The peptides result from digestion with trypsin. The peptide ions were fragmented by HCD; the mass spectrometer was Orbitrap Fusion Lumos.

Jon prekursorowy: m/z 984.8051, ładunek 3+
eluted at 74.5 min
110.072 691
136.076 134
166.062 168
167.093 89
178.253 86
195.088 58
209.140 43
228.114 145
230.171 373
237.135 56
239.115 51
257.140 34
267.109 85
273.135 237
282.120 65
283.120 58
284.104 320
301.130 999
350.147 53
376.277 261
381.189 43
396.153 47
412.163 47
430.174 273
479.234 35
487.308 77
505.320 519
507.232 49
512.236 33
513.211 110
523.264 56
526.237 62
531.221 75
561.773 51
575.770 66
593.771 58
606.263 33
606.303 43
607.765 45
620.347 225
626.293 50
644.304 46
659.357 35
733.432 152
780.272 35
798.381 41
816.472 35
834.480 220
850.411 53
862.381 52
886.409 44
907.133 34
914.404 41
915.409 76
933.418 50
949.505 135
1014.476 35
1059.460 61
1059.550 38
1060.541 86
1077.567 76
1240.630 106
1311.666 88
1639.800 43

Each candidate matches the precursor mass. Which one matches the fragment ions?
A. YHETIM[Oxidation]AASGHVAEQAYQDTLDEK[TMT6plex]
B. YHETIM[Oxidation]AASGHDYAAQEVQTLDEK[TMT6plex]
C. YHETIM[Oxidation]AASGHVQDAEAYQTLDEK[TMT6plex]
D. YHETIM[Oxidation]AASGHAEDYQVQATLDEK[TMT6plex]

YHETIM[Oxidation]AASGHVAEQAYQDTLDEK[TMT6plex], option A. A count of matched b and y ions gives 17 for A, 12 for B, 14 for C and 12 for D.

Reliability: 99%
Identified fragments: y1 = 376.277 | y2 = 505.320 | y3 = 620.347 | y4 = 733.432 | y5 = 834.480 | y6 = 949.505 | y7 = 1077.567 | y8 = 1240.630 | y9 = 1311.666 | y12 = 1639.800 | b2 = 301.130 | b3 = 430.174 | b4 = 531.221 | b5 = 644.304 | b7 = 862.381 | b8 = 933.418 | b11(2+) = 607.765 | y2-H2O = 487.308 | y5-H2O = 816.472 | y7-H2O = 1059.550 | y7-NH3 = 1060.541 | b2-H2O = 283.120 | b3-H2O = 412.163 | b4-H2O = 513.211 | b5-H2O = 626.293 | b7-CH4SO = 798.381 | b8-H2O = 915.409 | b10-H2O = 1059.460 | a2 = 273.135 | internal GH-CO = 167.093 | internal GH = 195.088 | internal HV-CO = 209.140 | internal HV = 237.135 | internal HE-CO = 239.115 | internal HE = 267.109 | internal SGH = 282.120 | internal SGHV = 381.189 | imm H = 110.072 | imm Y = 136.076 | whole tag = 230.171